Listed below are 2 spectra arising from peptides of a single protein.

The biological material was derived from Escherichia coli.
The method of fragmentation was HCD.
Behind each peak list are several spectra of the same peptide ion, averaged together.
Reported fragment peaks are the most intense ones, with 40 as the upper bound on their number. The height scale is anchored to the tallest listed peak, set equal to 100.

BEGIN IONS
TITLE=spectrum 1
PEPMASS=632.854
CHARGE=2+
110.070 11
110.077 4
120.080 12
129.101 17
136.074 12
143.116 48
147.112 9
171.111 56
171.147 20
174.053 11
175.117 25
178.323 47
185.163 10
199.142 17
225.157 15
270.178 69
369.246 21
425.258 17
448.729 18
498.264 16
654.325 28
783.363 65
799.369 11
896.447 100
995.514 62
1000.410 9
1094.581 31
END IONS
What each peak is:
y7 896.45
b3 270.18
y6 783.36
y8 995.51
b2 171.11
a2 143.12
y9 1094.58
y5 654.33
y1 175.12
b4 369.25
internal-VV-CO 171.15
y7++ 448.73
y3 425.26
internal-VV 199.14
y8++ 498.26
H immonium 110.07
Candidate: AVVVLENDLHR
Assignment confidence: high, 99%

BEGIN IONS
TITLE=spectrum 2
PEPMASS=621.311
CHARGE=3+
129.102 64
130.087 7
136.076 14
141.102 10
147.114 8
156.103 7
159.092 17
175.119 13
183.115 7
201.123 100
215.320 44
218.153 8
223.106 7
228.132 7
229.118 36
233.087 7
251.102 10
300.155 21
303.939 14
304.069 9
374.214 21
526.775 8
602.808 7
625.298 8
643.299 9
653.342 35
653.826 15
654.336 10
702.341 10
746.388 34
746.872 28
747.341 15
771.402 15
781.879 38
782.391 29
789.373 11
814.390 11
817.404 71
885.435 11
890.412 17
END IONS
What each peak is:
a2 201.12
y14++ 817.40
y13++ 781.88
b2 229.12
y11++ 653.34
y13++ 13C 782.39
y3 374.21
b3 300.16
W immonium 159.09
Y immonium 136.08
y1 175.12
y7 814.39
y8 885.44
y10++ 602.81
Candidate: DIAAWTYRAPVEDQAR
Assignment confidence: high, 99%

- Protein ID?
  NADH-quinone oxidoreductase subunit G (nuoG, P33602).

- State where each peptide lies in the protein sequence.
  DIAAWTYRAPVEDQAR (441-456), AVVVLENDLHR (563-573).

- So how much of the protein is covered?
  Of the 908 residues in the protein, the peptides cover 27, or 3%.